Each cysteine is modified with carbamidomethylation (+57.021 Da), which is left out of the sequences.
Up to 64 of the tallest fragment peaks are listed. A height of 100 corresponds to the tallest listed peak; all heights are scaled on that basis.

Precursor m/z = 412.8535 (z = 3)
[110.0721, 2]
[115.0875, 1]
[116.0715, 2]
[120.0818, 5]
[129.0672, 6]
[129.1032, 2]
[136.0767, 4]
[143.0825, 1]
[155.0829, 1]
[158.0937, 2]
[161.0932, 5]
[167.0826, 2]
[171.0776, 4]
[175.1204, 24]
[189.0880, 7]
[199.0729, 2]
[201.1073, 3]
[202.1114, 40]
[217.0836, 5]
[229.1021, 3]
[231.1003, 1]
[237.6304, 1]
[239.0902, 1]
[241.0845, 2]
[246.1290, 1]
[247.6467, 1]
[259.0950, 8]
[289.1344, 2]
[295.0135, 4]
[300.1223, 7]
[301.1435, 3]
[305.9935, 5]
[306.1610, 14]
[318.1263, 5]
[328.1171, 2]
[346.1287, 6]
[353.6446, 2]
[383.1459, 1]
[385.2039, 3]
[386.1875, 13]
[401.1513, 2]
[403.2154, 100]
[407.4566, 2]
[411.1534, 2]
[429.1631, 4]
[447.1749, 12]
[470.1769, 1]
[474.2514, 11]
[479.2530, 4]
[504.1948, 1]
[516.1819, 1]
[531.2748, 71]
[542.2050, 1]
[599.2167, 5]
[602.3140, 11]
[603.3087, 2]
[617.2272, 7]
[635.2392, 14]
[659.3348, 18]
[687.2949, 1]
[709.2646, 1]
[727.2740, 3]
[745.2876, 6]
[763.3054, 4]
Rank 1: TSEEMGAGAPMR
Chance of being right: 99%
Modified residues: none
Monoisotopic mass: 1235.5275 Da
Mass error: +9.1 ppm
Share of listed intensity explained: 85%
Neutral mass: 1235.539 Da
Stretches of unproven order: T1-S2
Fragment matches: 175.1204: y(1), 306.1610: y(2), 403.2154: y(3), 202.1114: y(3)^2, 474.2514: y(4), 237.6304: y(4)^2, 531.2748: y(5), 602.3140: y(6), 659.3348: y(7), 189.0880: b(2), 447.1749: b(4), 635.2392: b(6), 763.3054: b(8), 158.0937: y(1)-NH3, 289.1344: y(2)-NH3, 385.2039: y(3)-H2O, 386.1875: y(3)-NH3, 171.0776: b(2)-H2O, 300.1223: b(3)-H2O, 429.1631: b(4)-H2O, 617.2272: b(6)-H2O, 745.2876: b(8)-H2O, 161.0932: a(2), 129.0672: int(GA), 199.0729: int(SE-H2O), 201.1073: int(PM-CO), 217.0836: int(SE), 229.1021: int(PM), 231.1003: int(EE-CO), 241.0845: int(EE-H2O), 259.0950: int(EE), 328.1171: int(SEE-H2O), 346.1287: int(SEE)

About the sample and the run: Organism of origin: Homo sapiens. Protein cleavage by trypsin. The fragments were produced by HCD.